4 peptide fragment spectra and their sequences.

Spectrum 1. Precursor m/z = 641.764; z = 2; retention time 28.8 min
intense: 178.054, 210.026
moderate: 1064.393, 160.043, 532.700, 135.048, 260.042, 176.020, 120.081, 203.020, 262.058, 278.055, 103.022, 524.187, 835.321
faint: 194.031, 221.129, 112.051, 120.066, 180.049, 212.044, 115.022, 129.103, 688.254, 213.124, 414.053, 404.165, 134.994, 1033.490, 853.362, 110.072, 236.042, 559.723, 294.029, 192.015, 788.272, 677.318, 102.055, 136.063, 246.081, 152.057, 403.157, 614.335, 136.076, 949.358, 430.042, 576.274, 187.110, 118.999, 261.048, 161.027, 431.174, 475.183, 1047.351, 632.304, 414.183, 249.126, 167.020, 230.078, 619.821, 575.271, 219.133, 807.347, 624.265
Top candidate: FEHC(+57.02)NFNDVT
How sure: 99%
Competing matches: none
Calculated mass: 1281.5084 Da
From protein: CD59 glycoprotein (CD59, P13987)
Observed mass: 1281.513 Da
Fragment matches:
- 120.07: y_1 +T
- 219.13: y_2 +V
- 414.18: b_3 +FEH
- 688.25: b_5 +C(+57.02)N
- 835.32: b_6 +F
- 949.36: b_7 +N
- 475.18: b_7²⁺
- 1064.39: b_8 +D
- 532.70: b_8²⁺
- 102.06: y_1-H2O
- 431.17: y_4-NH3
- 559.72: y_9-NH3²⁺
- 524.19: b_8-NH3²⁺
- 249.13: a_2
- 110.07: immonium H
- 120.08: immonium F

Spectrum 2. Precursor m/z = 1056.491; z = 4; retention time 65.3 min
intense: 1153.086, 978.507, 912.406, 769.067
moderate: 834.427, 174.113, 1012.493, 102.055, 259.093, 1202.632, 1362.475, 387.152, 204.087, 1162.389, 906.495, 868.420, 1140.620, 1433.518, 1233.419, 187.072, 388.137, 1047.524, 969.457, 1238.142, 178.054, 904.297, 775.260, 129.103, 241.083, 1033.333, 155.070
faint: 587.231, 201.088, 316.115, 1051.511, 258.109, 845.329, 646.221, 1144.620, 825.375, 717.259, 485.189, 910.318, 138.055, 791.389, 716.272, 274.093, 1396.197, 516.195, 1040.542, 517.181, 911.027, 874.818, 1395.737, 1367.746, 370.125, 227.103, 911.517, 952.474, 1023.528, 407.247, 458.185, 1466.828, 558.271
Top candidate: EEEEEEEEEAEAGEEAVPEEEGPTVVLNPHPSLGYKEI
How sure: 90%
Competing matches: none
Calculated mass: 4221.8761 Da
From protein: Chromogranin-A (CHGA, P10645)
Observed mass: 4221.935 Da
Fragment matches:
- 906.50: y_8
- 1140.62: y_10 +PH
- 1367.75: y_12 +LN
- 1466.83: y_13 +V
- 1153.09: y_21²⁺
- 769.07: y_21³⁺
- 1202.63: y_22²⁺ +V
- 1238.14: y_23²⁺ +A
- 259.09: b_2 +EE
- 388.14: b_3 +E
- 517.18: b_4 +E
- 646.22: b_5 +E
- 775.26: b_6 +E
- 904.30: b_7 +E
- 1033.33: b_8 +E
- 1162.39: b_9 +E
- 1233.42: b_10 +A
- 1362.48: b_11 +E
- 1433.52: b_12 +A
- 241.08: b_2-H2O
- 370.13: b_3-H2O
- 102.06: a_1
- 187.07: GE internal
- 201.09: EA internal
- 227.10: PE internal
- 258.11: EAG internal
- 316.12: GEE internal
- 387.15: EAGE internal
- 485.19: PEEE internal

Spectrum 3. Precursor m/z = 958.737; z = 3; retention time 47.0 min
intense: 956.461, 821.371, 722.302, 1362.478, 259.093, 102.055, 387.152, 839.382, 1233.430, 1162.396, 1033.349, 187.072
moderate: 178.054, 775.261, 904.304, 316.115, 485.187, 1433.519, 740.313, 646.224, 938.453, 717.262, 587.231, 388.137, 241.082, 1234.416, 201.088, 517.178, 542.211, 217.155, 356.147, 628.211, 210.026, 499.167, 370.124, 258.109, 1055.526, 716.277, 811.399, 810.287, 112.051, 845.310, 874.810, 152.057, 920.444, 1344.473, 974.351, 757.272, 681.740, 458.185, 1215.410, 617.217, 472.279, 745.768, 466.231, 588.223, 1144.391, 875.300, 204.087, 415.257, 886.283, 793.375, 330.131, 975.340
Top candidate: EEEEEEEEEAEAGEEAVPEEEGPTVV
How sure: 99%
Competing matches: none
Calculated mass: 2873.1622 Da
From protein: Chromogranin-A (CHGA, P10645)
Observed mass: 2873.189 Da
Fragment matches:
- 217.16: y_2 +VV
- 415.26: y_4 +PT
- 472.28: y_5 +G
- 956.46: y_9
- 1055.53: y_10 +V
- 259.09: b_2 +EE
- 388.14: b_3 +E
- 517.18: b_4 +E
- 646.22: b_5 +E
- 775.26: b_6 +E
- 904.30: b_7 +E
- 1033.35: b_8 +E
- 1162.40: b_9 +E
- 1233.43: b_10 +A
- 1362.48: b_11 +E
- 1433.52: b_12 +A
- 938.45: y_9-H2O
- 241.08: b_2-H2O
- 370.12: b_3-H2O
- 499.17: b_4-H2O
- 628.21: b_5-H2O
- 1144.39: b_9-H2O
- 1215.41: b_10-H2O
- 1344.47: b_11-H2O
- 102.06: a_1
- 187.07: GE internal
- 201.09: EA internal
- 258.11: EAG internal
- 316.12: GEE internal
- 330.13: EEA internal
- 356.15: PEE internal
- 387.15: EAGE internal
- 485.19: PEEE internal
- 542.21: PEEEG internal

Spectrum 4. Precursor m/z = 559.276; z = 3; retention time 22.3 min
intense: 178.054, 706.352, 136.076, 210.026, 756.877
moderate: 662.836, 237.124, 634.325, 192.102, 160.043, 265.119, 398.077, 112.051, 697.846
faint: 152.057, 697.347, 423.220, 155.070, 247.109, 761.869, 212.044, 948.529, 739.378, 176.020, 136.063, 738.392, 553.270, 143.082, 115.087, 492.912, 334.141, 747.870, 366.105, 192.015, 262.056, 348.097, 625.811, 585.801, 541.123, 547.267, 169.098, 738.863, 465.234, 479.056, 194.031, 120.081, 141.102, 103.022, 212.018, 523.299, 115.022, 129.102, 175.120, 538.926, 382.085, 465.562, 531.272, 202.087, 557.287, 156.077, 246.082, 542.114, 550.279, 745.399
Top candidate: YTSGPGSRISSSSFSR
How sure: 99%
Competing matches: none
Calculated mass: 1674.7962 Da
From protein: Keratin, type II cytoskeletal 8 (KRT8, P05787)
Observed mass: 1674.806 Da
Fragment matches:
- 175.12: y_1 +R
- 557.29: y_10²⁺
- 585.80: y_11²⁺ +G
- 634.33: y_12²⁺ +P
- 662.84: y_13²⁺ +G
- 706.35: y_14²⁺ +S
- 756.88: y_15²⁺ +T
- 265.12: b_2 +YT
- 547.27: b_11²⁺
- 625.81: y_12-NH3²⁺
- 697.35: y_14-H2O²⁺
- 697.85: y_14-NH3²⁺
- 747.87: y_15-H2O²⁺
- 247.11: b_2-H2O
- 334.14: b_3-H2O
- 237.12: a_2
- 553.27: precursor-H2O³⁺
- 120.08: immonium F
- 136.08: immonium Y

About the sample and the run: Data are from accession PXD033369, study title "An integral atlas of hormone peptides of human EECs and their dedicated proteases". organism=Homo sapiens. The digestion used trypsin. Instrument of acquisition: Orbitrap Exploris 480.